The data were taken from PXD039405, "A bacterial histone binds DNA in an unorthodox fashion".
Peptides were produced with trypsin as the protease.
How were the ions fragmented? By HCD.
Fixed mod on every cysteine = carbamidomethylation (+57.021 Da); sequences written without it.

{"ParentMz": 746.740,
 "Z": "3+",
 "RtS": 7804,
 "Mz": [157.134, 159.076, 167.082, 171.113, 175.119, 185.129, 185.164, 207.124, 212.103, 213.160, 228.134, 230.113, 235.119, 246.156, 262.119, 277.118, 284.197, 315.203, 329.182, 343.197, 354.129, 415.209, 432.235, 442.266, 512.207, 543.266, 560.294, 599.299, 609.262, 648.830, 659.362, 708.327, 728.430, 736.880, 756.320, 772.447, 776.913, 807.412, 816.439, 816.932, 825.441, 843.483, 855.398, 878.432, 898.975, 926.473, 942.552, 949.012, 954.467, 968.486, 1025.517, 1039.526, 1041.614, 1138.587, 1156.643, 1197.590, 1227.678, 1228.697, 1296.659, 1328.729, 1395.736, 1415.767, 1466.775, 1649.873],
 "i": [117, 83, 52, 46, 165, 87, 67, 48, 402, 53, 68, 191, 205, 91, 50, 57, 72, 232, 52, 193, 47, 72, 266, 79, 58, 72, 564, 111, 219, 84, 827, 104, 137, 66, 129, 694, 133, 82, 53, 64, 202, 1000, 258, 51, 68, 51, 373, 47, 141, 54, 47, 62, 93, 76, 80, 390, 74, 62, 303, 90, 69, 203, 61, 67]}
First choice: ASAIVFPHSTADVVALVQWAR
Certainty: secure, 99%
Other candidates: -
Calculated mass: 2237.1957 Da
Share of listed intensity explained: 83%
Bonds covered: 19 of 20
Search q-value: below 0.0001
Source protein: FAD-binding oxidoreductase (B9G79_04805, A0A1Z3N646)
Location: 40-60
Neutral mass: 2237.198 Da
Residues the ladder does not order: A1-S2
Assigned peaks:
843.483  y7
659.362  y5
772.447  y6
560.294  y4
212.103  b3-H2O
1197.590  b12
942.552  y8
1296.659  b13
432.235  y3
315.203  a4
609.262  internal PHSTAD
235.119  internal PH
1415.767  y13
825.441  y15^2
343.197  b4
230.113  b3
175.119  y1
776.913  y14^2
157.134  internal AI-CO
599.299  b12^2
1041.614  y9
246.156  y2
1328.729  y12
185.129  internal AI
648.830  b13^2
159.076  b2
1156.643  y10
442.266  b5
1227.678  y11
543.266  y4-NH3
284.197  internal AIV
415.209  y3-NH3
1395.736  b14
898.975  y16^2
228.134  internal VQ
1649.873  y15
185.164  internal IV-CO
816.932  y15-NH3^2
1466.775  b15
213.160  internal IV
816.439  y15-H2O^2
207.124  internal PH-CO
171.113  internal VA